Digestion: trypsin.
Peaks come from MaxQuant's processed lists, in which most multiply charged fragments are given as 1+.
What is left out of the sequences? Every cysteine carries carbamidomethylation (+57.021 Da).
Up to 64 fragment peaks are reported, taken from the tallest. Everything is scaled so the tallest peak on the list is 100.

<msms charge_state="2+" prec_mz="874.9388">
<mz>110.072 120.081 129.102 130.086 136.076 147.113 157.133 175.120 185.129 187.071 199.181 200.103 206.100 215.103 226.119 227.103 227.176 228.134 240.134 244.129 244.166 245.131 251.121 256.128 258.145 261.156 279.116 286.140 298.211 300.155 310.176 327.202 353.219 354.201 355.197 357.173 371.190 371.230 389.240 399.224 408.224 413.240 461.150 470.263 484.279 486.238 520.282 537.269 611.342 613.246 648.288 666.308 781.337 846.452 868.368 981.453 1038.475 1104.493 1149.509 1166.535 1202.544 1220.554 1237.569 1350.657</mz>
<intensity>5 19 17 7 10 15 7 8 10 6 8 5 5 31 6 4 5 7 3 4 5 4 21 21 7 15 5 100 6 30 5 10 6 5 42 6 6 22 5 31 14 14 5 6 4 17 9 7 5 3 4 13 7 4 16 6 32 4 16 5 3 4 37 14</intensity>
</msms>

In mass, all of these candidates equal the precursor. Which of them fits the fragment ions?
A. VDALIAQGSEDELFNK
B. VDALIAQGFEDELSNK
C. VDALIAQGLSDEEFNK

It is C, VDALIAQGLSDEEFNK. Matches (b and y ions) = 11 for A, 10 for B and 15 for C.

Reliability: 99%
Assignments: immonium F at 120.081; y1-H2O at 129.102; y1-NH3 at 130.086; y1 at 147.113; int(AL-CO) at 157.133; int(AL) at 185.129; int(DA) at 187.071; int(LI-CO) at 199.181; int(AQ) at 200.103; b2 at 215.103; int(LI) at 227.176; y2-NH3 at 244.129; a3 at 258.145; y2 at 261.156; b3 at 286.140; int(ALI) at 298.211; int(DAL) at 300.155; a4 at 371.230; b4 at 399.224; y3 at 408.224; int(DALI) at 413.240; int(SDEE) at 461.150; y4 at 537.269; y5 at 666.308; y6 at 781.337; y7 at 868.368; y8 at 981.453; y9 at 1038.475; y10-NH3 at 1149.509; y10 at 1166.535; y11-NH3 at 1220.554; y11 at 1237.569; y12 at 1350.657